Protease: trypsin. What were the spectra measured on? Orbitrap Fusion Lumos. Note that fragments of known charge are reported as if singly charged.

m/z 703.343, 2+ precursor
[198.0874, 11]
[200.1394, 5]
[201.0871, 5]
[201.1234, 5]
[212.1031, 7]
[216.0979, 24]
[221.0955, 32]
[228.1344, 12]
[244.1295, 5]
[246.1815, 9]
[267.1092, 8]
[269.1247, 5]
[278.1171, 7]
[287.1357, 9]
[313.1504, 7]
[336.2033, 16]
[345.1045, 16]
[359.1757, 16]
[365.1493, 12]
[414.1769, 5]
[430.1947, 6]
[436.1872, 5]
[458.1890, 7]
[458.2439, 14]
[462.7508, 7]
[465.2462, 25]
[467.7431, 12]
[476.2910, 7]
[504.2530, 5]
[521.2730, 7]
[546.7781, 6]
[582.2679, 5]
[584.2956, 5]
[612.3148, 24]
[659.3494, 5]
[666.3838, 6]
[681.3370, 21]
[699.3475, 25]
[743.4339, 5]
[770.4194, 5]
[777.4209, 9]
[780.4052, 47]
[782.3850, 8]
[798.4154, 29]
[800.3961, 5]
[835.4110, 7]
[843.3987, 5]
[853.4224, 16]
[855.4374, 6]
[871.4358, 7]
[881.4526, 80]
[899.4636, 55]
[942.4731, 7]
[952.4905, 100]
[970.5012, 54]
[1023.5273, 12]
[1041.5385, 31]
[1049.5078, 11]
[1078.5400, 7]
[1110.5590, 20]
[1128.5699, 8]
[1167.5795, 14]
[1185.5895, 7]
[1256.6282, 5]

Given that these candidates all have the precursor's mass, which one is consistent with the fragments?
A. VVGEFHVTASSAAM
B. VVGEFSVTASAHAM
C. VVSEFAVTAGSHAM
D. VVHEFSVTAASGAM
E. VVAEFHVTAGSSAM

Option D, VVHEFSVTAASGAM. Matched ions (b and y): 3 for A, 3 for B, 3 for C, 16 for D and 3 for E.

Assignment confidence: 0.99
Assignments:
198.0874	ASG-H2O internal
201.1234	VT internal
216.0979	ASG internal
221.0955	y2
244.1295	TAA internal
267.1092	HE internal
278.1171	y3
287.1357	AASG internal
336.2033	b3
365.1493	y4
414.1769	HEF internal
436.1872	y5
465.2462	b4
521.2730	b10++
584.2956	b12-H2O++
612.3148	b5
681.3370	b6-H2O
699.3475	b6
770.4194	a7
780.4052	b7-H2O
798.4154	b7
881.4526	b8-H2O
899.4636	b8
952.4905	b9-H2O
970.5012	b9
1023.5273	b10-H2O
1041.5385	b10
1110.5590	b11-H2O
1128.5699	b11
1167.5795	b12-H2O
1185.5895	b12
1256.6282	b13